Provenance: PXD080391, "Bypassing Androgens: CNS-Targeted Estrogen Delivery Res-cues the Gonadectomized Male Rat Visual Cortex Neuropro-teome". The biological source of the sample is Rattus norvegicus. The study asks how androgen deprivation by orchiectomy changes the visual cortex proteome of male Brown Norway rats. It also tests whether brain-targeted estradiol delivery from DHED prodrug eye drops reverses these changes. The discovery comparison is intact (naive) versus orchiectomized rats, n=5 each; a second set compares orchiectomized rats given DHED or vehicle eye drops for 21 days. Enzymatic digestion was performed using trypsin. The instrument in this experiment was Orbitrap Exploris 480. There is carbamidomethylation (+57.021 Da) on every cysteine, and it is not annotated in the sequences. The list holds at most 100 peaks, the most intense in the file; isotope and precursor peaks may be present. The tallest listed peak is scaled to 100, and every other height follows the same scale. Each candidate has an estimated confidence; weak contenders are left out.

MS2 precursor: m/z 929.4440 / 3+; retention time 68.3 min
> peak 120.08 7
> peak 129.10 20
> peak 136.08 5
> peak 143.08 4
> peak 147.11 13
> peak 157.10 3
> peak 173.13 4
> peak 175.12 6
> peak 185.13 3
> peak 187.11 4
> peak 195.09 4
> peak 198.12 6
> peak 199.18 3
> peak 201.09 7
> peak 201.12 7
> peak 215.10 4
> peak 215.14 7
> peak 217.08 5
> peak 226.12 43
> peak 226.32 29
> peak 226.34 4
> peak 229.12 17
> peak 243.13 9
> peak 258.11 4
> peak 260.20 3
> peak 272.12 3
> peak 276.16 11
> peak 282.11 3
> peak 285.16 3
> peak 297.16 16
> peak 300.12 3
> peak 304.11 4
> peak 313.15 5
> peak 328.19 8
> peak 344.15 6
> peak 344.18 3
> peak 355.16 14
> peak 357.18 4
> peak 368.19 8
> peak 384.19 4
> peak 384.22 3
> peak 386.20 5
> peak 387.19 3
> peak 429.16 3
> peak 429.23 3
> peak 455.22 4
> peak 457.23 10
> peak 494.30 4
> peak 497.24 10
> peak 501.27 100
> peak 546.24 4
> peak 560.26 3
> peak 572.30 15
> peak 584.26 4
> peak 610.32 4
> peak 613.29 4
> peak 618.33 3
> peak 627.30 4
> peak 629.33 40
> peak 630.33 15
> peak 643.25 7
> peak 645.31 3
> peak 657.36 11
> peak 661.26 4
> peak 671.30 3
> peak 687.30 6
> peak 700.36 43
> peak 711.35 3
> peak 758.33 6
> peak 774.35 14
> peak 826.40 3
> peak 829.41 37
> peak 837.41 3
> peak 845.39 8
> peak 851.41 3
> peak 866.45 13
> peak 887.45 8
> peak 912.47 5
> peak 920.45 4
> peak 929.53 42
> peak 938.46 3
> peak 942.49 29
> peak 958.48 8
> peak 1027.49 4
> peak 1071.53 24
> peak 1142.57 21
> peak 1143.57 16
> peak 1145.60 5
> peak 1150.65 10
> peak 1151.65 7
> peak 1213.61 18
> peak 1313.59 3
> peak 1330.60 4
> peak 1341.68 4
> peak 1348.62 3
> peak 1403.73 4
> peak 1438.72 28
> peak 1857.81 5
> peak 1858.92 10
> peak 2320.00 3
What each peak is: 147.11 is y1 +K; 276.16 is y2 +E; 501.27 is y4 +PQ; 572.30 is y5 +A; 629.33 is y6 +G; 700.36 is y7 +A; 829.41 is y8 +E; 942.49 is y9 +L; 1071.53 is y10 +E; 1142.57 is y11 +A; 1213.61 is y12 +A; 1341.68 is y13 +Q; 1438.72 is y14 +P; 229.12 is b2 +ID; 328.19 is b3 +V; 457.23 is b4 +E; 645.31 is b6 +ST; 774.35 is b7 +E; 1348.62 is b13; 129.10 is y1-H2O; 386.20 is y3-H2O; 387.19 is y3-NH3; 711.35 is y14-NH3²⁺; 627.30 is b6-H2O; 1027.49 is b10-H2O; 1330.60 is b13-H2O; 201.12 is a2; 429.23 is a4; 143.08 is internal-AA; 185.13 is internal-LA; 187.11 is internal-DV-CO; 198.12 is internal-PQ-CO; 201.09 is internal-AE; 215.10 is internal-DV; 215.14 is internal-EL-CO; 217.08 is internal-ES; 226.12 is internal-PQ; 243.13 is internal-EL; 258.11 is internal-QE; 272.12 is internal-AAE; 297.16 is internal-PQA; 304.11 is internal-SSE; 313.15 is internal-SPQ; 344.15 is internal-DVE; 344.18 is internal-TEL; 355.16 is internal-PQE; 368.19 is internal-PQAA; 384.19 is internal-SPQA; 497.24 is internal-PQAAE; 610.32 is internal-PQAAEL; 630.33 is y6 M+1; 1143.57 is y11 M+1
Top hit: IDVESTELASSESPQAAELEAGAPQEK [99%]
Modifications: none
Precursor error: -1.4 ppm
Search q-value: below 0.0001
Protein: Amphiphysin (Amph, O08838)
Protein's organism: Rattus norvegicus